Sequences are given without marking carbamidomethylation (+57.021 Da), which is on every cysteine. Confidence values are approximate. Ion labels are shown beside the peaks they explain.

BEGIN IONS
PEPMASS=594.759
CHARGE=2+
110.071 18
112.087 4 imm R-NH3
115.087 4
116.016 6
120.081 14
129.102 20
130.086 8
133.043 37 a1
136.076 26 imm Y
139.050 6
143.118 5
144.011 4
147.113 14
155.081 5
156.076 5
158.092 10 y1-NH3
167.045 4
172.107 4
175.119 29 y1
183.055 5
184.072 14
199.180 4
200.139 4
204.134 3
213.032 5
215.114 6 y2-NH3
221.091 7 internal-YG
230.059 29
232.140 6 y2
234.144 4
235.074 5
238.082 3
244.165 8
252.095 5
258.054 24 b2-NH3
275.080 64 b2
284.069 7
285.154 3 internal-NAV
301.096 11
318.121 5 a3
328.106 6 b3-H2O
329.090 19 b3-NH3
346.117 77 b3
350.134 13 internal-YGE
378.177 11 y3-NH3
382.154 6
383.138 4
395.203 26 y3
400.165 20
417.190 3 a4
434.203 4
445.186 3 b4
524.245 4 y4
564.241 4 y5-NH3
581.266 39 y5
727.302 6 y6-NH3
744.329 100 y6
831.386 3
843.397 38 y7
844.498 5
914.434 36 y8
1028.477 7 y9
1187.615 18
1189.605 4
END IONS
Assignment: CNAVYGEYGR
Assignment confidence: 99%
Modifications: only the fixed ones; Calculated mass: 1187.5030 Da; Backbone bonds with an ion: 9 of 9; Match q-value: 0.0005

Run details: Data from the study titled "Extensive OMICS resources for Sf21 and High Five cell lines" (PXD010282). The study's record names Spodoptera frugiperda and Trichoplusia ni. Recorded for this sample: strain: Sf21; material: cells; extract: tryptic peptides, high pH reversed-phase prefractionated; method: MaxQuant Andromeda peak list, HCD FTMS. Peptides were generated by digestion with trypsin. Peaks come from MaxQuant's processed lists, in which most multiply charged fragments are given as 1+.